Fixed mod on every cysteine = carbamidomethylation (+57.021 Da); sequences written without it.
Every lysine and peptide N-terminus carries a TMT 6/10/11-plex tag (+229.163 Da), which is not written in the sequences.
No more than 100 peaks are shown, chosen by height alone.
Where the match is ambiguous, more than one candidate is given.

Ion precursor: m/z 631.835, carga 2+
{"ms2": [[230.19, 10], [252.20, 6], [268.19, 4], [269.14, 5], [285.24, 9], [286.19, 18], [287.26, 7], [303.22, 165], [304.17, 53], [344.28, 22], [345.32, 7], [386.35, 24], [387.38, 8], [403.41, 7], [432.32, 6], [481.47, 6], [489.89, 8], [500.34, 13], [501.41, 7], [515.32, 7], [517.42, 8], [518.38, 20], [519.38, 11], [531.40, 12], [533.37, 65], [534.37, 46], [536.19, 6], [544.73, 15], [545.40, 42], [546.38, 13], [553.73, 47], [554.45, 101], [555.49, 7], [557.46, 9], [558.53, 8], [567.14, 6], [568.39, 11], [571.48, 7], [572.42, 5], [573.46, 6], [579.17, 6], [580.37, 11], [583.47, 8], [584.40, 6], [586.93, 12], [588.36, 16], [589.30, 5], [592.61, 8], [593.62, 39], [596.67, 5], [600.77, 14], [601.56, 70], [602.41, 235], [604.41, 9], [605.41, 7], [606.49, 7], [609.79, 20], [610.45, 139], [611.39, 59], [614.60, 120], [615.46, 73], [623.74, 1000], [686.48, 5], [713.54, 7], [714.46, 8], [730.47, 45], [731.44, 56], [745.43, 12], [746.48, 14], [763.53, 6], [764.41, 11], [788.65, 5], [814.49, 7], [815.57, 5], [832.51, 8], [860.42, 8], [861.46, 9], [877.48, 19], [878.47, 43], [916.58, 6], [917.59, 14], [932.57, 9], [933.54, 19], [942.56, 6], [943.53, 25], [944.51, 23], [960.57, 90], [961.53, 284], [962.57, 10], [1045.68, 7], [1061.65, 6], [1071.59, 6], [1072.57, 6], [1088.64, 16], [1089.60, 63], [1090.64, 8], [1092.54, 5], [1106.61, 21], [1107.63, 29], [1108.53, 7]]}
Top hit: RNTETEQR, probability 0.98
Calculated monoisotopic mass: 1261.6578 Da
Bond coverage: 4 of 7
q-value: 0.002
Protein match: Unconventional myosin-VI (MYO6, Q9UM54)
Residues whose order the peaks leave open: N2-T3, T5-E6, Q7-R8
Peak labels: 623.74 p-NH3++, 303.22 y2, 960.57 b6, 601.56 b3, 533.37 y4, 730.47 b4, 943.53 b6-NH3, 386.35 b1, 387.38 b1 isotope

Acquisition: Organism(s): Homo sapiens. The enzyme used for digestion was trypsin. Data were collected with CID fragmentation on Orbitrap Fusion Lumos. Expect fragment mass errors of up to 0.5 m/z.